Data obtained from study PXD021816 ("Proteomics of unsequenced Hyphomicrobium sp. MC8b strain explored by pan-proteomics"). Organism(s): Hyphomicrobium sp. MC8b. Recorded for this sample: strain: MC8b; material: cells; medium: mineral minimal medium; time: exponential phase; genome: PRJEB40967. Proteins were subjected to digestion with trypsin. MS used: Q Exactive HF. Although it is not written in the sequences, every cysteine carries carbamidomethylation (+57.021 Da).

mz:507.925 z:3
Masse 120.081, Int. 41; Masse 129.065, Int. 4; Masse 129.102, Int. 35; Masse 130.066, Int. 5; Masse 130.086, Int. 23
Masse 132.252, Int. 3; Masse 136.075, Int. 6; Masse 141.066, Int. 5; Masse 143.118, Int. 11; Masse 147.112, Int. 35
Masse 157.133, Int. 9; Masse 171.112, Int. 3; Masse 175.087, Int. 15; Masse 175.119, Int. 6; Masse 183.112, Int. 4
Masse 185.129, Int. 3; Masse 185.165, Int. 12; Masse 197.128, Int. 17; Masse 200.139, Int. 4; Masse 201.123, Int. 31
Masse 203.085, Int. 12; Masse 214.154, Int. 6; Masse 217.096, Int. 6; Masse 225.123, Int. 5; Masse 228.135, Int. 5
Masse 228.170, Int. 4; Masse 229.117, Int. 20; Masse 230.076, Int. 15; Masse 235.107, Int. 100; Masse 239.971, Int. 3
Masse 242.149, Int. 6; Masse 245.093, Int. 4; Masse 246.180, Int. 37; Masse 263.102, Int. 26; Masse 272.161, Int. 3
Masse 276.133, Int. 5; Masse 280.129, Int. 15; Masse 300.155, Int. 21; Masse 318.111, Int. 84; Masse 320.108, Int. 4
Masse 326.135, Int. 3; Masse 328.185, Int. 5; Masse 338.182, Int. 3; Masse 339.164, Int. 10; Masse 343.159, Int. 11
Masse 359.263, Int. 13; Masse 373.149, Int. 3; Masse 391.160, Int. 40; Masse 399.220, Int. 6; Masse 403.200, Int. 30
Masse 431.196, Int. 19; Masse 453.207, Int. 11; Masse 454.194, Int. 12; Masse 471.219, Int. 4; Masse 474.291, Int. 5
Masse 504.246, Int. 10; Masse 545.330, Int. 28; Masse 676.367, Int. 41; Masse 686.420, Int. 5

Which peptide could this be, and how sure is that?
DFQLNDIMADIVK (almost certain)

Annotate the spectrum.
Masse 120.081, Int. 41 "Imm-F"; Masse 129.065, Int. 4 "n/a"; Masse 129.102, Int. 35 "y_1-H2O"; Masse 130.066, Int. 5 "n/a"; Masse 130.086, Int. 23 "y_1-NH3"
Masse 132.252, Int. 3 "n/a"; Masse 136.075, Int. 6 "n/a"; Masse 141.066, Int. 5 "n/a"; Masse 143.118, Int. 11 "n/a"; Masse 147.112, Int. 35 "y_1"
Masse 157.133, Int. 9 "n/a"; Masse 171.112, Int. 3 "n/a"; Masse 175.087, Int. 15 "n/a"; Masse 175.119, Int. 6 "n/a"; Masse 183.112, Int. 4 "n/a"
Masse 185.129, Int. 3 "n/a"; Masse 185.165, Int. 12 "n/a"; Masse 197.128, Int. 17 "n/a"; Masse 200.139, Int. 4 "int LN-CO"; Masse 201.123, Int. 31 "int DI-CO"
Masse 203.085, Int. 12 "int MA"; Masse 214.154, Int. 6 "int QL-CO"; Masse 217.096, Int. 6 "n/a"; Masse 225.123, Int. 5 "n/a"; Masse 228.135, Int. 5 "int LN"
Masse 228.170, Int. 4 "y_2-H2O"; Masse 229.117, Int. 20 "int DI"; Masse 230.076, Int. 15 "int ND"; Masse 235.107, Int. 100 "a_2"; Masse 239.971, Int. 3 "n/a"
Masse 242.149, Int. 6 "int QL"; Masse 245.093, Int. 4 "b_2-H2O"; Masse 246.180, Int. 37 "y_2"; Masse 263.102, Int. 26 "b_2"; Masse 272.161, Int. 3 "n/a"
Masse 276.133, Int. 5 "int FQ"; Masse 280.129, Int. 15 "n/a"; Masse 300.155, Int. 21 "int ADI"; Masse 318.111, Int. 84 "int MAD"; Masse 320.108, Int. 4 "n/a"
Masse 326.135, Int. 3 "n/a"; Masse 328.185, Int. 5 "int DIV"; Masse 338.182, Int. 3 "n/a"; Masse 339.164, Int. 10 "n/a"; Masse 343.159, Int. 11 "int LND"
Masse 359.263, Int. 13 "y_3"; Masse 373.149, Int. 3 "b_3-H2O"; Masse 391.160, Int. 40 "b_3"; Masse 399.220, Int. 6 "int ADIV"; Masse 403.200, Int. 30 "n/a"
Masse 431.196, Int. 19 "int DIMA"; Masse 453.207, Int. 11 "n/a"; Masse 454.194, Int. 12 "n/a"; Masse 471.219, Int. 4 "int QLND"; Masse 474.291, Int. 5 "y_4"
Masse 504.246, Int. 10 "b_4"; Masse 545.330, Int. 28 "y_5"; Masse 676.367, Int. 41 "y_6"; Masse 686.420, Int. 5 "n/a"

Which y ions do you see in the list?
y1, y2, y3, y4, y5 and y6.